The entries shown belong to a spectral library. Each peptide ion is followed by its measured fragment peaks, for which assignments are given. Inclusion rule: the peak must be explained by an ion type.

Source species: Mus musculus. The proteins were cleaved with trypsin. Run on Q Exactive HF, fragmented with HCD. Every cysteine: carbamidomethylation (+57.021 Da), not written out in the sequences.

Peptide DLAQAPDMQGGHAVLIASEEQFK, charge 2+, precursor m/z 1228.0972
    120.08 : 100 Imm-F
    129.10 : 40 y1-H2O
    130.09 : 16 y1-NH3
    147.11 : 37 y1
    200.10 : 38 internal AQ
    201.12 : 53 a2
    229.12 : 77 b2
    294.18 : 20 y2
    300.15 : 58 b3
    405.21 : 15 y3-NH3
    422.24 : 14 y3
    428.21 : 36 b4
    472.18 : 11 internal PDMQ
    499.25 : 37 b5
    551.28 : 13 y4
    767.35 : 47 y6
    838.39 : 70 y7
    951.47 : 39 y8
    978.97 : 42 y18^2+
    1014.50 : 33 y19^2+
    1064.56 : 50 y9
    1234.66 : 34 y11
    1391.64 : 12 b14
    1485.78 : 34 y14
    1613.82 : 12 y15
    1617.79 : 18 b16
    1956.95 : 61 y18
ID confidence: 99%

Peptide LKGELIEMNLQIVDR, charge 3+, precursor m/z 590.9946
    158.09 : 9 y1-NH3
    175.12 : 100 y1
    242.18 : 7 b2
    273.12 : 10 y2-NH3
    290.14 : 23 y2
    300.15 : 16 internal GEL
    389.21 : 70 y3
    413.24 : 7 internal GELI
    428.25 : 6 b4
    502.30 : 97 y4
    541.33 : 18 b5
    612.35 : 7 y5-H2O
    613.33 : 29 y5-NH3
    630.35 : 63 y5
    654.42 : 18 b6
    743.44 : 28 y6
    783.46 : 19 b7
    857.49 : 7 y7
    914.49 : 9 b8
    988.52 : 10 y8
    1028.54 : 18 b9
ID confidence: 99%

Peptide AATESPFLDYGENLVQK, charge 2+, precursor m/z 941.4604
    120.08 : 31 Imm-F
    129.10 : 25 y1-H2O
    130.09 : 20 y1-NH3
    136.08 : 25 Imm-Y
    143.08 : 21 b2
    147.11 : 19 y1
    155.08 : 11 internal AT-H2O
    173.09 : 11 internal AT
    185.09 : 21 internal SP
    199.07 : 12 internal ES-H2O
    203.10 : 15 internal TE-CO
    213.09 : 25 internal TE-H2O
    217.08 : 11 internal ES
    217.13 : 40 internal PF-CO
    226.12 : 56 b3-H2O
    228.13 : 18 internal NL
    231.10 : 38 internal TE
    244.13 : 38 b3
    245.13 : 40 internal PF
    257.16 : 23 y2-H2O
    258.14 : 35 y2-NH3
    275.17 : 35 y2
    284.12 : 14 internal ATE-H2O
    300.12 : 21 internal TES-H2O
    302.13 : 11 internal ATE
    318.13 : 39 internal TES
    332.16 : 21 internal SPF
    355.16 : 29 b4-H2O
    358.21 : 21 internal PFL
    373.17 : 11 b4
    374.24 : 32 y3
    414.20 : 17 internal GENL
    442.19 : 44 b5-H2O
    460.20 : 14 b5
    473.24 : 40 internal PFLD
    487.32 : 13 y4
    601.37 : 22 y5
    711.86 : 17 y12^2+
    787.43 : 43 y7
    950.49 : 54 y8
    1065.51 : 60 y9
    1178.60 : 43 y10
    1325.66 : 19 y11
    1422.72 : 100 y12
    1509.75 : 21 y13
ID confidence: 99%

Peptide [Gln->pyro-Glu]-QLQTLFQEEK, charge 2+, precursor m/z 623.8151
    120.08 : 51 Imm-F
    129.10 : 52 y1-H2O
    130.09 : 39 y1-NH3
    147.11 : 61 y1
    197.13 : 62 a2
    225.12 : 32 b2
    258.14 : 30 y2-H2O
    325.19 : 14 a3
    353.18 : 65 b3
    387.19 : 40 y3-H2O
    405.19 : 33 y3
    436.22 : 98 b4-H2O
    454.23 : 40 b4
    515.25 : 15 y4-H2O
    516.23 : 31 y4-NH3
    533.25 : 28 y4
    549.30 : 12 b5-H2O
    680.32 : 100 y5
    793.41 : 32 y6
    894.45 : 37 y7
ID confidence: 99%

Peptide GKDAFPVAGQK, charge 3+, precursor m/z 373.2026
    120.08 : 94 Imm-F
    129.07 : 16 internal AG
    129.10 : 71 y1-H2O
    130.09 : 25 y1-NH3
    147.11 : 40 y1
    159.08 : 5 internal DA-CO
    169.13 : 34 internal PV-CO
    171.11 : 9 internal VA
    186.09 : 19 internal GQ
    186.12 : 17 b2
    187.07 : 6 internal DA
    197.13 : 14 internal PV
    228.13 : 5 internal VAG
    258.14 : 22 y2-NH3
    275.17 : 9 y2
    283.14 : 11 b3-H2O
    300.18 : 8 y6^2+
    308.66 : 10 b6^2+
    315.17 : 11 y3-NH3
    332.19 : 36 y3
    334.14 : 8 internal DAF
    386.20 : 12 y4-NH3
    403.23 : 100 y4
    462.23 : 7 internal KDAF
    491.26 : 13 a5
    501.24 : 9 b5-H2O
    502.30 : 31 y5
    519.25 : 45 b5
    599.35 : 18 y6
    616.31 : 8 b6
ID confidence: 98%